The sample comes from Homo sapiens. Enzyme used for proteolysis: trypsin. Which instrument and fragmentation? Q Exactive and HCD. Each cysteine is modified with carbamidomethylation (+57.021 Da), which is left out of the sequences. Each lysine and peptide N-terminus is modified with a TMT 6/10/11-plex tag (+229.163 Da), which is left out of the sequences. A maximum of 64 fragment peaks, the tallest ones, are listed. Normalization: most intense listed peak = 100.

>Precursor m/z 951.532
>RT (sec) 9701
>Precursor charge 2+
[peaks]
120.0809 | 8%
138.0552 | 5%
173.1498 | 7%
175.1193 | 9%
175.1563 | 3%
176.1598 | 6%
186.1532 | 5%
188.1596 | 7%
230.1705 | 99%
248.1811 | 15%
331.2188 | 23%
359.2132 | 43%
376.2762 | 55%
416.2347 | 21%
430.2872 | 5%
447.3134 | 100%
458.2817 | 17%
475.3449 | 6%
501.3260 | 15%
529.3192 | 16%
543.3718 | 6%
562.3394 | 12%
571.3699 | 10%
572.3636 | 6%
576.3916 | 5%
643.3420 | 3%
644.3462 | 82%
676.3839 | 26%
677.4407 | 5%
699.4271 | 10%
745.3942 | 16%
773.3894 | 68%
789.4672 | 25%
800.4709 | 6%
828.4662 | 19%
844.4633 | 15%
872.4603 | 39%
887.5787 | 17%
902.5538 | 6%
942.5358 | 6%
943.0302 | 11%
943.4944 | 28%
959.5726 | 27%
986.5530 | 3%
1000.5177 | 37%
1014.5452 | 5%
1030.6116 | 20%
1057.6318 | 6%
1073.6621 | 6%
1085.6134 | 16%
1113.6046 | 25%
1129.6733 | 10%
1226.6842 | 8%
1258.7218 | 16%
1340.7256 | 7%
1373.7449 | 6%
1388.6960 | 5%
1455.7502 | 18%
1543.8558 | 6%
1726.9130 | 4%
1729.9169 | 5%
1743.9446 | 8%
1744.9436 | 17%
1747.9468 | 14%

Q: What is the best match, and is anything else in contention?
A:
#1 EGLDEVAGIINDAK (prob. 99%)

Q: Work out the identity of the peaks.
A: 230.1705 -> cleaved tag | 331.2188 -> a1 | 359.2132 -> b1 | 376.2762 -> y1 | 416.2347 -> b2 | 430.2872 -> y2-17 | 447.3134 -> y2 | 501.3260 -> a3 | 529.3192 -> b3 | 562.3394 -> y3 | 644.3462 -> b4 | 676.3839 -> y4 | 745.3942 -> a5 | 773.3894 -> b5 | 789.4672 -> y5 | 844.4633 -> a6 | 872.4603 -> b6 | 902.5538 -> y6 | 942.5358 -> prec-18^2+ | 943.0302 -> prec-18^2+ iso1 | 943.4944 -> b7 | 959.5726 -> y7 | 1000.5177 -> b8 | 1030.6116 -> y8 | 1113.6046 -> b9 | 1129.6733 -> y9 | 1226.6842 -> b10 | 1258.7218 -> y10 | 1340.7256 -> b11 | 1373.7449 -> y11 | 1455.7502 -> b12 | 1543.8558 -> y13